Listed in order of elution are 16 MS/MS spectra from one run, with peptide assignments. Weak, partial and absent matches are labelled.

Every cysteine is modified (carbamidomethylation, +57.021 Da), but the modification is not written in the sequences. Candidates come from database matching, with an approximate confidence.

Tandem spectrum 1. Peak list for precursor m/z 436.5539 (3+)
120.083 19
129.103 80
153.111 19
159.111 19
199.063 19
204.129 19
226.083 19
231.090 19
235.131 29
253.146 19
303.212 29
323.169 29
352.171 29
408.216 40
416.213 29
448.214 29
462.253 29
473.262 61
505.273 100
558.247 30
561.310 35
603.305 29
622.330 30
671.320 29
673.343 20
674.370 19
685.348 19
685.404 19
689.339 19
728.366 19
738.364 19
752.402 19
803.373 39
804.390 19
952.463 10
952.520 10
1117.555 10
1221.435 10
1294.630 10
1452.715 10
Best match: CKALSENPGFGK
P(correct): 60%
Precursor neutral mass: 1306.640 Da
Peak identities:
- y5, 505.27
- y1-H2O, 129.10
- b4, 473.26
- y4, 408.22
- b7, 803.37
- b6-H2O, 671.32
- immonium F, 120.08
- y5++, 253.15
- b6, 689.34

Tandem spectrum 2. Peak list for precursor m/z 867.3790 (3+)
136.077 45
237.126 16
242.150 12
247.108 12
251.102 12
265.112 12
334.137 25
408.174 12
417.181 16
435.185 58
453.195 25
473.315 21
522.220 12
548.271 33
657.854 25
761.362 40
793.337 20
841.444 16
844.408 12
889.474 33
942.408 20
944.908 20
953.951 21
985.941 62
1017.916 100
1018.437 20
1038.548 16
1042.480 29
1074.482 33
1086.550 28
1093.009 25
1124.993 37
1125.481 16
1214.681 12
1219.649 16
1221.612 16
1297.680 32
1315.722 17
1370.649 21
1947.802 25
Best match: TSYTISSGSMSGGM[Oxidation]SGGM[Oxidation]GGGMGGGIRK
P(correct): 60%
Not ruled out: TSYTISSGSM[Oxidation]SGGM[Oxidation]SGGMGGGMGGGIRK [10%]; TSYTISSGSMSGGMSGGM[Oxidation]GGGM[Oxidation]GGGIRK [5%]; TSYTISSGSMSGGM[Oxidation]SGGMGGGM[Oxidation]GGGIRK [5%]
The peaks do not settle the modification site.
Precursor neutral mass: 2599.115 Da
Peak identities, assuming the first:
- y23++, 1017.92
- b4-H2O, 435.19
- immonium Y, 136.08
- y25++, 1124.99
- y10, 889.47
- b5-H2O, 548.27
- y24++, 1074.48
- b4, 453.20
- y22, 1947.80
- b3-H2O, 334.14
- y4, 473.32
- y18++, 793.34
- SY internal, 251.10

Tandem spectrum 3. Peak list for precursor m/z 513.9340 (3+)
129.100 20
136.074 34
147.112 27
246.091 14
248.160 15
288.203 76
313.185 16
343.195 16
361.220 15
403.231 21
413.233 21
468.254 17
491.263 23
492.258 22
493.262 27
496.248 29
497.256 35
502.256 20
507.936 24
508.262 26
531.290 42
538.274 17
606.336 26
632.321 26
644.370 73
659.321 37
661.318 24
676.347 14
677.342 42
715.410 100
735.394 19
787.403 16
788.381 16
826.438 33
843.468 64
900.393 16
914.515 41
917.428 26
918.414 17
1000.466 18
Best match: none found
Precursor neutral mass: 1538.780 Da

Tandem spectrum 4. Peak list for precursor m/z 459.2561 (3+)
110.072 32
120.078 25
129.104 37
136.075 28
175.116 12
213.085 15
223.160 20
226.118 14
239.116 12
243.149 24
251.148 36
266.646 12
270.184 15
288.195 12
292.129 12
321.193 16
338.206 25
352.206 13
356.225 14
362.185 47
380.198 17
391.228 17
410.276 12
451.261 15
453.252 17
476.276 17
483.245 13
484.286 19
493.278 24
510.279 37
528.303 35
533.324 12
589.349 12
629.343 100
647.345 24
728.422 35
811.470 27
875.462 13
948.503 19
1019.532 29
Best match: none found
Precursor neutral mass: 1374.746 Da

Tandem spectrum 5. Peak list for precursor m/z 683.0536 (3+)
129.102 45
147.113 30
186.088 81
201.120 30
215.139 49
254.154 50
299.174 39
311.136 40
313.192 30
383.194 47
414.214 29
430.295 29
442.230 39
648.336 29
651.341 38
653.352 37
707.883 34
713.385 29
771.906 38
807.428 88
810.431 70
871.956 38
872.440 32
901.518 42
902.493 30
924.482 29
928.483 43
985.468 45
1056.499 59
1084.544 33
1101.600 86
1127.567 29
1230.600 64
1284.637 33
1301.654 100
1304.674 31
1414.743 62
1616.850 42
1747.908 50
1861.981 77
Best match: unassigned
Precursor neutral mass: 2046.139 Da

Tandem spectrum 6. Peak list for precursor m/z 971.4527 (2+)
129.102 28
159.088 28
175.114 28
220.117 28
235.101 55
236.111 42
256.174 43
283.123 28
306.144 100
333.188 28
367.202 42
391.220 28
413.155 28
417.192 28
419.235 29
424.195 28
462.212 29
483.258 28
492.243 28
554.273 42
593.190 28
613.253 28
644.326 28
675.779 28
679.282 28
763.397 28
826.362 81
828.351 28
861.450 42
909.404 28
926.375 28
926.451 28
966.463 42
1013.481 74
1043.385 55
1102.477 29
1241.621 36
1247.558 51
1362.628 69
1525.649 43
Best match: no peptide assigned
Precursor neutral mass: 1940.891 Da

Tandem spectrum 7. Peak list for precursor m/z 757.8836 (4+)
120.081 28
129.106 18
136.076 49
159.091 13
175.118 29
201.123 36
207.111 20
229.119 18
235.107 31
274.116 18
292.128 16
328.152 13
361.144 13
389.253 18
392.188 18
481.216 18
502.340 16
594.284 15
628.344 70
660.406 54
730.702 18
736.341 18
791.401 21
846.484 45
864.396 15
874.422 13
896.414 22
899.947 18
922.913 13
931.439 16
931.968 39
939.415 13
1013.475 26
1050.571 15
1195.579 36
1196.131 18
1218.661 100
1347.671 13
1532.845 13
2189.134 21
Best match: YAGSFLGGSPTEISEGKEPAGFWSALGGKK
P(correct): 90%
Molecular formula: C138H206N34O43 | Theoretical neutral mass: 3027.4978 Da | Mass error: +2.5 ppm | Matched intensity: 52% | Backbone bonds with an ion: 10 of 29 | Precursor neutral mass: 3027.505 Da
Peak identities:
- y12, 1218.66
- y7, 660.41
- immonium Y, 136.08
- y8, 846.48
- IS internal, 201.12
- b2, 235.11
- immonium F, 120.08
- y21, 2189.13
- a2, 207.11
- b3-H2O, 274.12
- y4, 389.25
- y5, 502.34
- b3, 292.13
- y10, 1050.57
- b4-H2O, 361.14
- immonium W, 159.09
- PTE internal, 328.15
- y15, 1532.85

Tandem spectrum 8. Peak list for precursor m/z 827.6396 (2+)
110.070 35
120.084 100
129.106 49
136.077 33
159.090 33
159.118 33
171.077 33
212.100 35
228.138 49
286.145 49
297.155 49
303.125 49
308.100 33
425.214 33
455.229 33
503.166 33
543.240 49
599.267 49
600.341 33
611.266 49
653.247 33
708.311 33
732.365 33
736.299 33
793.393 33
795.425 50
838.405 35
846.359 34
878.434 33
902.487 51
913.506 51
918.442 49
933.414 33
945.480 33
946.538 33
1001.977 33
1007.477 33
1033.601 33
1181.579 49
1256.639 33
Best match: no confident match
Precursor neutral mass: 1653.265 Da

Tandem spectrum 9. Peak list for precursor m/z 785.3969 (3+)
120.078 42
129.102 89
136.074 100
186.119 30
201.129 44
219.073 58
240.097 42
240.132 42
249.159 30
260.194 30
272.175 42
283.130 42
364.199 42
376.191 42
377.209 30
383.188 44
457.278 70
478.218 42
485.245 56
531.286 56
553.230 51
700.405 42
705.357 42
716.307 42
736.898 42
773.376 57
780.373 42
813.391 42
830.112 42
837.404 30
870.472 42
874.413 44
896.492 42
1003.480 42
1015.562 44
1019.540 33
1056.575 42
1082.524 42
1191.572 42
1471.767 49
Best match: no confident match
Precursor neutral mass: 2353.169 Da

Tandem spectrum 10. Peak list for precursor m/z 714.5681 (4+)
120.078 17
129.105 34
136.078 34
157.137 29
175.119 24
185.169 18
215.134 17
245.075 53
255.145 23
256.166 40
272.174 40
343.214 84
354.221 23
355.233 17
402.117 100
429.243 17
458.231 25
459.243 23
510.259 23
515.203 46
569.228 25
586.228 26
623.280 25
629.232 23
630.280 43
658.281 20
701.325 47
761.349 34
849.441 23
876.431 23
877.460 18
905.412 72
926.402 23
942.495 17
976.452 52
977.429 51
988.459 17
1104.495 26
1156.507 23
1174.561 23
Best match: unknown
Precursor neutral mass: 2854.243 Da

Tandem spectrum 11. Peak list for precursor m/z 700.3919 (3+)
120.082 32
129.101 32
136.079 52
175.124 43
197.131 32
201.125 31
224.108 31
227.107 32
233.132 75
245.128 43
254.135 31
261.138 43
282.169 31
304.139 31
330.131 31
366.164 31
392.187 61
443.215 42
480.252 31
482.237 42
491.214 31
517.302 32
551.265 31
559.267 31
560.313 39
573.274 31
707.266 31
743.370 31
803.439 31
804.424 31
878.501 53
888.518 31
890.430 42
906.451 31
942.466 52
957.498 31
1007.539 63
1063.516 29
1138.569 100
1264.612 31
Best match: unknown
Precursor neutral mass: 2098.154 Da

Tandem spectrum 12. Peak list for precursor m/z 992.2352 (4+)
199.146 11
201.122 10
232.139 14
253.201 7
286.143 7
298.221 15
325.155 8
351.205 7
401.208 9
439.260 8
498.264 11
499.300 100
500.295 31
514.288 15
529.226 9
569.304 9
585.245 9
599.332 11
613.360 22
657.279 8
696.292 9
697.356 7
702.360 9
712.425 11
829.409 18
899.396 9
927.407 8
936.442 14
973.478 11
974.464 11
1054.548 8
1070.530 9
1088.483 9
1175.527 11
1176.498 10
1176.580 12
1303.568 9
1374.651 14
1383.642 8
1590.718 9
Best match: no reliable match
Precursor neutral mass: 3964.912 Da

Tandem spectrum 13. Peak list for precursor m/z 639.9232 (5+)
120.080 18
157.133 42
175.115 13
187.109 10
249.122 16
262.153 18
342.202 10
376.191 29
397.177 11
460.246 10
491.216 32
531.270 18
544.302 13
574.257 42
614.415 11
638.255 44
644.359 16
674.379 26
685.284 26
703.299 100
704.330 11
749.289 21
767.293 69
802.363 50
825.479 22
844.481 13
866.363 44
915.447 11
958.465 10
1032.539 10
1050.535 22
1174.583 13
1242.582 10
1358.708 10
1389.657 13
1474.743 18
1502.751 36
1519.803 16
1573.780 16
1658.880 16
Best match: AIFEEELRELQSQIKDTSVIVEM[Oxidation]DNSR
P(correct): 90%
Molecular formula: C135H223N37O50S | Theoretical neutral mass: 3194.5765 Da | Mass error: +1.0 ppm | Matched intensity: 62% | Backbone bonds with an ion: 8 of 26 | Precursor neutral mass: 3194.580 Da
Peak identities:
- y6-CH4SO, 703.30
- y6, 767.29
- y7-CH4SO, 802.36
- y7, 866.36
- y5, 638.26
- y5-CH4SO, 574.26
- a2, 157.13
- y4, 491.22
- y3, 376.19
- b18-H2O++, 1050.54
- y6-H2O, 749.29
- immonium F, 120.08
- y2, 262.15
- b13, 1573.78
- y8-CH4SO, 915.45
- IVE internal, 342.20
- b11, 1358.71

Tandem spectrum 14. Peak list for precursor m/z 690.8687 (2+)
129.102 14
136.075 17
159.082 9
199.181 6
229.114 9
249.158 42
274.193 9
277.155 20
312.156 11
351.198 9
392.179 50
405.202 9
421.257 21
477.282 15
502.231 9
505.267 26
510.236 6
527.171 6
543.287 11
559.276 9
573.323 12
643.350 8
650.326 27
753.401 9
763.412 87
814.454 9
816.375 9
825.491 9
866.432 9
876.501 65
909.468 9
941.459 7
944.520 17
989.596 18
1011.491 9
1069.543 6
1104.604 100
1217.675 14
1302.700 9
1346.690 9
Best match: YLPMLRDFPTK
P(correct): 60%
Precursor neutral mass: 1379.723 Da
Peak identities:
- y6, 763.41
- y7, 876.50
- a2, 249.16
- b2, 277.16
- immonium Y, 136.08
- y1-H2O, 129.10
- y10, 1217.68

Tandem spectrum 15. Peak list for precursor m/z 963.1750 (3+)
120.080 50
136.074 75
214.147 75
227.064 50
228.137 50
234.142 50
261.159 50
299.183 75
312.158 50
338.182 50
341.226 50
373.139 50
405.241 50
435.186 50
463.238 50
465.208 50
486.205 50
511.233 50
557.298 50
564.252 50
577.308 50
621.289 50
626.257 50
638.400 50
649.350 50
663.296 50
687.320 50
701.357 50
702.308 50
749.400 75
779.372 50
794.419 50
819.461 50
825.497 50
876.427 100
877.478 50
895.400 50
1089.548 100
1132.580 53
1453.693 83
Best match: unassigned
Precursor neutral mass: 2886.503 Da

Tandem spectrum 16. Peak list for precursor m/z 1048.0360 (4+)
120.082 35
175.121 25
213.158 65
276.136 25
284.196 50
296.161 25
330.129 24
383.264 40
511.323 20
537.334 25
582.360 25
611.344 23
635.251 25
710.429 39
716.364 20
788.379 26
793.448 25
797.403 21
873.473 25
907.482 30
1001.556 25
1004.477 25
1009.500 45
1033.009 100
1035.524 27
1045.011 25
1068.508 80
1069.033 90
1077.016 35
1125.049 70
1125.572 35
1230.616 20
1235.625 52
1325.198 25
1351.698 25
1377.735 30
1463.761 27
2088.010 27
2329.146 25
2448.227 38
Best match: no reliable match
Precursor neutral mass: 4188.115 Da

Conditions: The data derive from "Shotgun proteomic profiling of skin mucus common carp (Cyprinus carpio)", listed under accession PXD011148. Derived from Cyprinus carpio. Proteins were cut into peptides with trypsin. For these measurements the instrument was TripleTOF 5600.